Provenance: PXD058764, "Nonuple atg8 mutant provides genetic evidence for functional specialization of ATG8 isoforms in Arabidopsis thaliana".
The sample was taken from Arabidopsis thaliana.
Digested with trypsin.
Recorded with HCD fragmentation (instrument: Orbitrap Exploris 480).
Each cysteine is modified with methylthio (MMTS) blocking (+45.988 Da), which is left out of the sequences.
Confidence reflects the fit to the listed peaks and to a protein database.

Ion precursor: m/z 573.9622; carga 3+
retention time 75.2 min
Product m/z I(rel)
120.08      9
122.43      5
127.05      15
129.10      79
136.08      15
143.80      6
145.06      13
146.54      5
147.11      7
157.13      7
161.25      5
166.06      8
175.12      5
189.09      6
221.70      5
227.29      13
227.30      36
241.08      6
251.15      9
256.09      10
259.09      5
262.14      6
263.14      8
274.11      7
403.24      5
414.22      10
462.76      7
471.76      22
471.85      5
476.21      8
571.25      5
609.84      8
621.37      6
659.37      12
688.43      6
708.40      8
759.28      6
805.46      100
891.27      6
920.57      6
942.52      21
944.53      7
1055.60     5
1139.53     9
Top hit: GSEEVYIHPSSVLFR (confidence 99%)
Modifications: none
Elemental formula: C78H118N20O24
Precursor mass error: +1.2 ppm
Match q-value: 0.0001
From protein: Probable pre-mRNA-splicing factor ATP-dependent RNA helicase DEAH9 (At4g18465, F4JRJ6)
Residues: 634-648
Species: Arabidopsis thaliana
Precursor neutral mass: 1718.865 Da
Order not shown by the fragments: G1-S2, S11-F14
Ions assigned:
m/z 175.12: y(1)+
m/z 621.37: y(5)+
m/z 708.40: y(6)+
m/z 805.46: y(7)+
m/z 403.24: y(7)++
m/z 942.52: y(8)+
m/z 471.76: y(8)++
m/z 1055.60: y(9)+
m/z 609.84: y(10)++
m/z 659.37: y(11)++
m/z 145.06: b(2)+
m/z 274.11: b(3)+
m/z 462.76: y(8)-H2O++
m/z 127.05: b(2)-H2O+
m/z 256.09: b(3)-H2O+
m/z 241.08: internal EE-H2O
m/z 251.15: internal IH
m/z 259.09: internal EE
m/z 263.14: internal VY
m/z 414.22: internal YIH
m/z 120.08: imm. F
m/z 136.08: imm. Y